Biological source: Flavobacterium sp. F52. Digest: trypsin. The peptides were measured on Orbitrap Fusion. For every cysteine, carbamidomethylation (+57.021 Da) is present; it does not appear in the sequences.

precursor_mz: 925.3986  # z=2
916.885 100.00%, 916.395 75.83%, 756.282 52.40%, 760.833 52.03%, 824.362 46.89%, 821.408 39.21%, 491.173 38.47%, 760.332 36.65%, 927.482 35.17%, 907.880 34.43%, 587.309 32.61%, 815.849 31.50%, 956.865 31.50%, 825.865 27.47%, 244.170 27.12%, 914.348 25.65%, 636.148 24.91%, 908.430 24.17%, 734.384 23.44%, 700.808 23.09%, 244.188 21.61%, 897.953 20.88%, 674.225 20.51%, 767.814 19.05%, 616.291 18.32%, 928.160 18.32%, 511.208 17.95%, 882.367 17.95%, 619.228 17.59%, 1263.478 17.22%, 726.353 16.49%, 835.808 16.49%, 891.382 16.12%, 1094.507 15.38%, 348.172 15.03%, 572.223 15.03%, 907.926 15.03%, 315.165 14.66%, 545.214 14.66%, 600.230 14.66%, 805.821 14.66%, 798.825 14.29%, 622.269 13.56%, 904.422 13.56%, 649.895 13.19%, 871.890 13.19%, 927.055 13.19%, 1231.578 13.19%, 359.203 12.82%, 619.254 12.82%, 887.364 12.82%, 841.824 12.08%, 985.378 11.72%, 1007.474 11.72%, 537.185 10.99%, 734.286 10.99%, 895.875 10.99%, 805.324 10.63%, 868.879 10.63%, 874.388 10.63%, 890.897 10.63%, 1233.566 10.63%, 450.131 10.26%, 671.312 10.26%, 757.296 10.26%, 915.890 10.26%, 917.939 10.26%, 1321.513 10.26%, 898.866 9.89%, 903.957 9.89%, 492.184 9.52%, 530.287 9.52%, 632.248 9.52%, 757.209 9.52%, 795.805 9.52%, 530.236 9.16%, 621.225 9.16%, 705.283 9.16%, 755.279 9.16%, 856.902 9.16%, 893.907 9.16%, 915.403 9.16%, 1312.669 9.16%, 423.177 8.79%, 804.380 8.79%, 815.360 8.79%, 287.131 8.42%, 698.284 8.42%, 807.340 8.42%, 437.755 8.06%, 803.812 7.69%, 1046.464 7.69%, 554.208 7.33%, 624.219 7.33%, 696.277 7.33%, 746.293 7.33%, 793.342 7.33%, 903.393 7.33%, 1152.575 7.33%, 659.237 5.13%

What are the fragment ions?
* 244.170 = y2
* 491.173 = b4
* 530.287 = y5
* 587.309 = y6
* 616.291 = y12++
* 619.228 = b5
* 632.248 = b11++
* 671.312 = y13-H2O++
* 696.277 = b13++
* 734.384 = y7
* 756.282 = b6
* 760.332 = y14++
* 760.833 = y14++ isotope
* 803.812 = b15++
* 804.380 = y8-NH3
* 815.360 = y15-H2O++
* 815.849 = y15-NH3++
* 821.408 = y8
* 824.362 = y15++
* 916.395 = precursor-H2O++
* 916.885 = precursor-NH3++
* 1007.474 = y10
* 1094.507 = y11
* 1231.578 = y12
* 1263.478 = b11

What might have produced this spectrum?
AMQCQHSGESFGANTPK
Match probability: 0.99

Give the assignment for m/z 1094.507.
The peak at m/z 1094.507 comes from y11, that is, the last 11 residues (SGESFGANTPK), charge 1+.

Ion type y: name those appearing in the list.
y2, y5, y6, y7, y8, y10, y11, y12, y14 and y15.

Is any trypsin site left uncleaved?
It has none.

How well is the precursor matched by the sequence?
The calculated m/z is 925.4014, so the error is -3.1 ppm.